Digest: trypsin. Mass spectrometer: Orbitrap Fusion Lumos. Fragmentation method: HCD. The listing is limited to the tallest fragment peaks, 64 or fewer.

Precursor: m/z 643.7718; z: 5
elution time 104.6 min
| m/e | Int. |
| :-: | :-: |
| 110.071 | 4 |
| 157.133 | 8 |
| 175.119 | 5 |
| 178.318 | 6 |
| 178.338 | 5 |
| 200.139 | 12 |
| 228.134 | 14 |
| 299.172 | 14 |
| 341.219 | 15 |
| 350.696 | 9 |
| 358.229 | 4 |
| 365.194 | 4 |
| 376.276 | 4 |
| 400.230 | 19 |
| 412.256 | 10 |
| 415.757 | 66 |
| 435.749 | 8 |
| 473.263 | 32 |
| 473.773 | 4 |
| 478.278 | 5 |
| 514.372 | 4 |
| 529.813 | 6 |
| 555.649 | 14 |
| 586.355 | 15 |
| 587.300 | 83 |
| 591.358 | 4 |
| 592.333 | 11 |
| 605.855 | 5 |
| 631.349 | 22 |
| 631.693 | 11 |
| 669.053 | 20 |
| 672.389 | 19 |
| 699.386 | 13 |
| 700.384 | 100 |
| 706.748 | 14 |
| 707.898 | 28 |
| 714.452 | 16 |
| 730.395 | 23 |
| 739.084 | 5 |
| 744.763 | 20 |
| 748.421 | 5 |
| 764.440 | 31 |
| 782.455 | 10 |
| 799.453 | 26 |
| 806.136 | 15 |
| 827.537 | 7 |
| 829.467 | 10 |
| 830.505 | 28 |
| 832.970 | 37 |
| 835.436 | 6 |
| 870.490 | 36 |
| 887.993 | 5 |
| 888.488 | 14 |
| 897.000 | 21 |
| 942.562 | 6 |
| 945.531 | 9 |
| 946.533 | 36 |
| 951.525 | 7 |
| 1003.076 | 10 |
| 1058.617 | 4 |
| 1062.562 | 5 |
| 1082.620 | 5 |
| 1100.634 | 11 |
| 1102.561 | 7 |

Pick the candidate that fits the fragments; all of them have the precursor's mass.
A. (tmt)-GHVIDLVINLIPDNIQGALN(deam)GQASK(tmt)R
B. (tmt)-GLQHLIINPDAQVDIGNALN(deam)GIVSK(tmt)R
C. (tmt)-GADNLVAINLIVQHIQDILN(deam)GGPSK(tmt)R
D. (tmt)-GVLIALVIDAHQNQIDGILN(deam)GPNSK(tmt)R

C, namely (tmt)-GADNLVAINLIVQHIQDILN(deam)GGPSK(tmt)R.

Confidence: 0.99
Annotated peaks:
110.071 H immonium
175.119 y1
200.139 internal NL-CO
228.134 internal NL
299.172 internal AIN
341.219 internal INL
358.229 b2
365.194 internal VQH
412.256 internal AINL
415.757 y6 2+
478.278 internal IVQH
529.813 y8 2+
555.649 y13 3+
586.355 y9 2+
587.300 b4
669.053 y16 3+
672.389 a5
699.386 y11-NH3 2+
700.384 b5
706.748 y17 3+
707.898 y11 2+
744.763 y18 3+
764.440 y12 2+
782.455 y19 3+
799.453 b6
806.136 y20 3+
830.505 y6
832.970 y13 2+
870.490 b7
887.993 y14-H2O 2+
888.488 y14-NH3 2+
897.000 y14 2+
945.531 y7
946.533 y15 2+
1003.076 y16 2+
1058.617 y8